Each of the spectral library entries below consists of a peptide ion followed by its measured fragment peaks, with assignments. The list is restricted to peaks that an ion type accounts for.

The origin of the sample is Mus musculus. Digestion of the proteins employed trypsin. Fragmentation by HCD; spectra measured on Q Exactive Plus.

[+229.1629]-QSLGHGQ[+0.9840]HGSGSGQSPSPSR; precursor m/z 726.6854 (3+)
<pre>
110.0713 ... 100 (H immonium)
175.1184 ... 10 (y1)
230.1695 ... 22 (cleaved tag)
342.1764 ... 19 (y3-NH3)
359.2020 ... 8 (y3)
405.2254 ... 30 (b6++)
445.2598 ... 8 (b2)
469.7458 ... 18 (b7++)
529.2717 ... 15 (b8-H2O++)
538.2761 ... 11 (b8++)
543.2861 ... 22 (y5)
566.7841 ... 10 (b9++)
601.2973 ... 8 (b10-H2O++)
615.3641 ... 38 (b4)
620.7840 ... 8 (y13++)
621.2859 ... 10 (y13++ 13C)
630.3170 ... 10 (y6)
673.3212 ... 8 (b12-H2O++)
720.6783 ... 40 (parent-H2O+++)
810.8536 ... 8 (y17++)
815.3981 ... 16 (y8)
910.4879 ... 17 (a7)
938.4811 ... 23 (b7)
959.4450 ... 11 (y10)
1046.4746 ... 22 (y11)
1103.5057 ... 43 (y12)
</pre>
How sure: 0.98

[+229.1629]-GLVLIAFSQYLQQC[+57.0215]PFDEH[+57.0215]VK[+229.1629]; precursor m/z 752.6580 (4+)
<pre>
101.0713 ... 10 (Q immonium)
110.0717 ... 5 (H immonium)
120.0810 ... 87 (F immonium)
133.0430 ... 10 (C(cam) immonium)
136.0757 ... 38 (Y immonium)
185.1288 ... 3 (internal IA)
191.1179 ... 8 (internal AF-CO)
207.1131 ... 4 (internal FS-CO)
216.0979 ... 21 (internal SQ)
217.0976 ... 4 (internal FS-H2O)
219.1130 ... 6 (internal AF)
230.1702 ... 27 (cleaved tag)
235.1071 ... 6 (internal FS)
242.1496 ... 10 (internal LQ)
249.1600 ... 11 (internal YL-CO)
257.1244 ... 10 (internal QQ)
264.1343 ... 6 (internal QY-CO)
277.1547 ... 4 (internal YL)
287.1917 ... 3 (b1)
288.1337 ... 8 (internal AFS-H2O)
289.0968 ... 4 (internal QC[+57.0215])
292.1284 ... 3 (internal QY)
306.1450 ... 4 (internal AFS)
335.2159 ... 6 (y3++)
345.1551 ... 5 (internal FSQ-H2O)
360.1549 ... 7 (internal PFD)
363.1657 ... 3 (internal FSQ)
370.2083 ... 3 (internal LQQ)
372.2812 ... 4 (a2)
376.2757 ... 44 (y1)
379.1608 ... 8 (internal SQY)
390.7310 ... 7 (y4-H2O++)
399.7376 ... 10 (y4++)
400.2753 ... 14 (b2)
405.1594 ... 3 (internal C[+57.0215]PF)
405.2114 ... 6 (internal QYL)
417.1544 ... 4 (internal QQC[+57.0215])
457.2501 ... 8 (y5++)
471.3504 ... 5 (a3)
475.3438 ... 22 (y2)
499.3435 ... 44 (b3)
530.7861 ... 6 (y6++)
570.3063 ... 3 (y7-H2O++)
579.3112 ... 38 (y7++)
584.4327 ... 6 (a4)
612.4282 ... 100 (b4)
650.8159 ... 8 (y8-NH3++)
659.3265 ... 19 (y8++)
669.4227 ... 16 (y3)
683.2779 ... 5 (internal PFDEH[+57.0215])
697.5153 ... 4 (a5)
714.3477 ... 6 (y9-H2O++)
714.8428 ... 15 (y9-NH3++)
723.3592 ... 5 (y9++)
725.5116 ... 67 (b5)
778.3756 ... 5 (y10-H2O++)
778.8734 ... 22 (y10-NH3++)
780.4538 ... 4 (y4-H2O)
782.3435 ... 4 (internal PFDEH[+57.0215]V)
796.5488 ... 68 (b6)
798.4650 ... 14 (y4)
843.9266 ... 6 (y11++)
844.4255 ... 7 (y11++ 13C)
913.4946 ... 8 (y5)
925.4554 ... 4 (y12++)
943.6211 ... 9 (b7)
1030.6454 ... 4 (b8)
1157.6158 ... 26 (y7)
1317.6500 ... 7 (y8)
</pre>
How sure: 0.90

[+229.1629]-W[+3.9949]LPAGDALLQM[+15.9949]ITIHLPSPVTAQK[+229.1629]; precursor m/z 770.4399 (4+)
<pre>
101.0712 ... 15 (Q immonium)
110.0713 ... 87 (H immonium)
141.1019 ... 4 (internal PA-CO)
145.0966 ... 10 (internal TA-CO)
155.0811 ... 5 (internal TA-H2O)
159.0910 ... 16 (W immonium)
169.0965 ... 5 (internal PA)
169.1329 ... 35 (internal PV-CO)
173.0918 ... 5 (internal TA)
185.0914 ... 5 (internal PS)
197.1278 ... 26 (internal PV)
223.1544 ... 16 (internal IH-CO)
230.1694 ... 76 (cleaved tag)
242.1491 ... 13 (internal LQ)
244.0926 ... 4 (internal AGD)
251.1492 ... 30 (internal IH)
252.6706 ... 11 (y2++)
276.1005 ... 8 (internal QM[+15.9949])
280.1648 ... 12 (internal LPS-H2O)
298.1750 ... 12 (internal LPS)
341.1445 ... 17 (internal PAGD)
352.1969 ... 17 (internal TIH)
376.2742 ... 100 (y1)
420.2429 ... 28 (b1)
427.7675 ... 5 (y6-H2O++)
436.7727 ... 9 (y6++)
465.2804 ... 15 (internal ITIH)
486.3247 ... 4 (y2-H2O)
487.3065 ... 18 (y2-NH3)
504.3324 ... 72 (y2)
533.3274 ... 68 (b2)
575.3690 ... 47 (y3)
676.4172 ... 60 (y4)
701.4193 ... 9 (b4)
758.4379 ... 5 (b5)
775.4860 ... 4 (y5)
872.5319 ... 12 (y6)
873.4634 ... 41 (b6)
944.4987 ... 57 (b7)
1038.6057 ... 5 (y8-H2O)
1056.6208 ... 44 (y8)
1057.5917 ... 33 (b8)
1104.0991 ... 5 (b18++)
1170.6628 ... 13 (b9)
</pre>
How sure: 0.90

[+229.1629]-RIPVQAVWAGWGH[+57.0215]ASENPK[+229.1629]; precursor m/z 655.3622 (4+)
<pre>
101.0710 ... 5 (Q immonium)
110.0713 ... 11 (H immonium)
159.0911 ... 77 (W immonium)
193.6387 ... 8 (b1++)
230.1693 ... 100 (cleaved tag)
237.1672 ... 6 (y2++)
315.1442 ... 4 (internal WAG)
348.2389 ... 6 (b4++)
376.2744 ... 43 (y1)
386.2724 ... 5 (b1)
412.2697 ... 36 (b5++)
447.7879 ... 27 (b6++)
473.3268 ... 83 (y2)
482.3276 ... 13 (b2-NH3)
497.3217 ... 27 (b7++)
534.7846 ... 8 (y7++)
563.2961 ... 5 (y8++)
582.3214 ... 21 (b13+++)
582.6575 ... 26 (b13+++ 13C)
587.3696 ... 19 (y3)
590.3621 ... 16 (b8++)
606.0004 ... 8 (b14+++)
625.8806 ... 19 (b9++)
635.0106 ... 10 (b15+++)
650.8573 ... 6 (parent-H2O++++)
651.1095 ... 13 (parent-NH3++++)
651.3590 ... 11 (parent-NH3++++ 13C)
678.4446 ... 7 (b4-NH3)
684.8433 ... 6 (y10++)
695.4736 ... 5 (b4)
716.0425 ... 5 (b17+++)
716.4120 ... 7 (y4)
720.3620 ... 8 (y11++)
747.4255 ... 5 (b11++)
775.9399 ... 32 (b12++)
776.4413 ... 35 (b12++ 13C)
803.4419 ... 31 (y5)
813.4013 ... 7 (y12++)
823.5289 ... 6 (b5)
866.5753 ... 5 (a6)
874.4780 ... 22 (y6)
877.5388 ... 4 (b6-NH3)
894.5684 ... 7 (b6)
965.6412 ... 8 (a7)
993.6356 ... 10 (b7)
1307.7703 ... 6 (b10)
</pre>
How sure: 0.90